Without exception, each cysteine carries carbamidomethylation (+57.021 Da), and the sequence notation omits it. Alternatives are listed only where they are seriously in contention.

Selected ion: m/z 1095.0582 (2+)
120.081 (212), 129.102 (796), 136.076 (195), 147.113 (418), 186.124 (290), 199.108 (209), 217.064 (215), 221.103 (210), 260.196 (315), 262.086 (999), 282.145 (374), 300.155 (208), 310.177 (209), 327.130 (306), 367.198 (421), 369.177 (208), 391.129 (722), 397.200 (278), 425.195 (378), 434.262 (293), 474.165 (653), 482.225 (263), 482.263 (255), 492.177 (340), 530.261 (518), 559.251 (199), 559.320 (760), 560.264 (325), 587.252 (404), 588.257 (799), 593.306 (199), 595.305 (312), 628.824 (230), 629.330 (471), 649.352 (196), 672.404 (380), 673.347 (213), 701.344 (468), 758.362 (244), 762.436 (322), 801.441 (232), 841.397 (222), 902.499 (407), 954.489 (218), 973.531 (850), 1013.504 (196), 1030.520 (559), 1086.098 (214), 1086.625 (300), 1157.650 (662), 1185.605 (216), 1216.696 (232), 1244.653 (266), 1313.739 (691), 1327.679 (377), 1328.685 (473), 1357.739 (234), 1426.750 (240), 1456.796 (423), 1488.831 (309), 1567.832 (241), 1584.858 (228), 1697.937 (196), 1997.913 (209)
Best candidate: M(ox)NETLQE(me)GVALATEINNALK
Conf.: 90%
Close rivals: n/a
Mods: oxidation on M1 and methylation on E7
Elemental formula: C92H157N25O34S
Calculated monoisotopic mass: 2188.1045 Da
Mass error: -1.2 ppm
Share of listed intensity explained: 47%
Cleavages seen: 15 of 19
Protein: Triosephosphate isomerase (tpiA, A0A2M8TS90)
Taxon: Prevotella intermedia
Measured neutral mass: 2188.102 Da
Residues the ladder does not order: M1-N2, G8-V9, N16-A18
Ions assigned: 147.113 y1; 260.196 y2; 559.320 y5; 672.404 y6; 801.441 y7; 902.499 y8; 973.531 y9; 1086.625 y10; 1157.650 y11; 1313.739 y13; 1456.796 y14; 1584.858 y15; 1697.937 y16; 262.086 b2; 391.129 b3; 492.177 b4; 129.102 y1-H2O; 1567.832 y15-NH3; 327.130 b3-CH4SO; 474.165 b4-H2O; 587.252 b5-H2O; 282.145 int(E(me)GV-H2O); 300.155 int(E(me)GV)

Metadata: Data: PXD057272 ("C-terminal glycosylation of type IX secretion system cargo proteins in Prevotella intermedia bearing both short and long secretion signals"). Taxon: Prevotella intermedia ATCC 25611 = DSM 20706. Recorded for this sample: strain: ATCC 25611; medium: brain-heart infusion and tryptic soy broth with hemin, vitamin K and cysteine; time: 24 h growth. Proteolytic enzyme: trypsin. The measurements were made on Orbitrap Fusion Lumos.